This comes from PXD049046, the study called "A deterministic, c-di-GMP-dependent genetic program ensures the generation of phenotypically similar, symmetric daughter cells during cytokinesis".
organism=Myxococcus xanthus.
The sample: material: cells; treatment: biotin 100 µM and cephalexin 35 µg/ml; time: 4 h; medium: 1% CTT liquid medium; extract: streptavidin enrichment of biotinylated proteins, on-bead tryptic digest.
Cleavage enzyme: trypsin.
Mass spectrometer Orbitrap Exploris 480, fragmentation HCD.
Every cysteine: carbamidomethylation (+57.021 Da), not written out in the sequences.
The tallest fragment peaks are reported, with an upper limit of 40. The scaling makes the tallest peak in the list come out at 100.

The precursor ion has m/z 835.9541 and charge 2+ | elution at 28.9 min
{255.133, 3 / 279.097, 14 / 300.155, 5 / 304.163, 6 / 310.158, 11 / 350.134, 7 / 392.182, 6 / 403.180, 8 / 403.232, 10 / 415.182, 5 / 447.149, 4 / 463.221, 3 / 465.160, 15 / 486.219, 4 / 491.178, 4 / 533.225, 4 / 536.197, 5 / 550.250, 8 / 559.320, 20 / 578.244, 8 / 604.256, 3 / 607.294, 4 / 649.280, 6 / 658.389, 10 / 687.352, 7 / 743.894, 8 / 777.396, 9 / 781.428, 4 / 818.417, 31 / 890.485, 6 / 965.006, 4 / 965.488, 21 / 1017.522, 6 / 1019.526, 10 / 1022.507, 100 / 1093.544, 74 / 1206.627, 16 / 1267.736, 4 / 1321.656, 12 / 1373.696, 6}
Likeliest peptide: ALIK[+226.0776]ELGLTEETK (40%)
Peak annotations:
{255.133, 3 none / 279.097, 14 none / 300.155, 5 none / 304.163, 6 none / 310.158, 11 none / 350.134, 7 none / 392.182, 6 none / 403.180, 8 none / 403.232, 10 none / 415.182, 5 none / 447.149, 4 none / 463.221, 3 none / 465.160, 15 none / 486.219, 4 none / 491.178, 4 none / 533.225, 4 none / 536.197, 5 none / 550.250, 8 none / 559.320, 20 none / 578.244, 8 none / 604.256, 3 none / 607.294, 4 y5 / 649.280, 6 none / 658.389, 10 none / 687.352, 7 y10²⁺ / 743.894, 8 y11²⁺ / 777.396, 9 y7 / 781.428, 4 b5 / 818.417, 31 none / 890.485, 6 y8 / 965.006, 4 none / 965.488, 21 none / 1017.522, 6 none / 1019.526, 10 y9 / 1022.507, 100 none / 1093.544, 74 none / 1206.627, 16 none / 1267.736, 4 none / 1321.656, 12 none / 1373.696, 6 y10}